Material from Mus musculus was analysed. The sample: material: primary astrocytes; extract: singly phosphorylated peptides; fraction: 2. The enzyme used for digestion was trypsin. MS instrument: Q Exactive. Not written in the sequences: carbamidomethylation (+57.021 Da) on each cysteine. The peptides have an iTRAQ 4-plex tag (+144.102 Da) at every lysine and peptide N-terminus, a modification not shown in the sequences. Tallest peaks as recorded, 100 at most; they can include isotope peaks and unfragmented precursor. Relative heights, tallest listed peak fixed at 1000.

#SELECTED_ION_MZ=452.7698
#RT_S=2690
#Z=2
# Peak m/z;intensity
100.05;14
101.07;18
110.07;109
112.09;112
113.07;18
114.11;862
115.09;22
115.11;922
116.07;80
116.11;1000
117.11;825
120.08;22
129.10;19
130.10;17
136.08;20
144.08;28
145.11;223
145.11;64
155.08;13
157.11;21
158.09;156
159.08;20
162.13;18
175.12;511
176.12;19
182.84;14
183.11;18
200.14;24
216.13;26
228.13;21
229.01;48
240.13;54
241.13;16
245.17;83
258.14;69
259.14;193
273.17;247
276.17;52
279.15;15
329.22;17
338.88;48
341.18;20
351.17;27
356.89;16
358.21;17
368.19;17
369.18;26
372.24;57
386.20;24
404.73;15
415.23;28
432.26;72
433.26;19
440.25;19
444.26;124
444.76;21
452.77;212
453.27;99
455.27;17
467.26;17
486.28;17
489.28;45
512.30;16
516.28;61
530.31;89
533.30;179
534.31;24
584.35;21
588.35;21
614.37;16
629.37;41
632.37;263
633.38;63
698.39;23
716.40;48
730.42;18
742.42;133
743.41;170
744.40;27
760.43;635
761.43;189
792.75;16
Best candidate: QVTGVTR, 99%
Theoretical neutral mass: 903.5260 Da; Precursor mass error: -1.0 ppm; Matched intensity: 75%; Backbone bonds with an ion: 6 of 6; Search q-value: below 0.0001; Protein: Nascent polypeptide-associated complex subunit alpha (Naca, Q60817); Location: 87-93; Organism: Mus musculus; Measured neutral mass: 903.525 Da; Residues the ladder does not order: none
Peak labels:
imm(Q)	101.07
imm(R-NH3)	112.09
reporter	114.11
reporter	115.11
reporter	116.11
reporter	117.11
whole tag	145.11
y1-H2O	157.11
y1-NH3	158.09
internal TG	159.08
y1	175.12
y1 isotope	176.12
internal VTG-H2O	240.13
a1	245.17
internal VTG	258.14
y2-NH3	259.14
b1	273.17
y2	276.17
y3-NH3	358.21
b2	372.24
y4-NH3	415.23
y4	432.26
y4 isotope	433.26
prec-NH3++	444.26
prec-NH3++ isotope	444.76
prec++	452.77
prec++ isotope	453.27
b3-H2O	455.27
b4-H2O	512.30
y5-NH3	516.28
b4	530.31
y5	533.30
y5 isotope	534.31
y6-H2O	614.37
b5	629.37
y6	632.37
y6 isotope	633.38
b6	730.42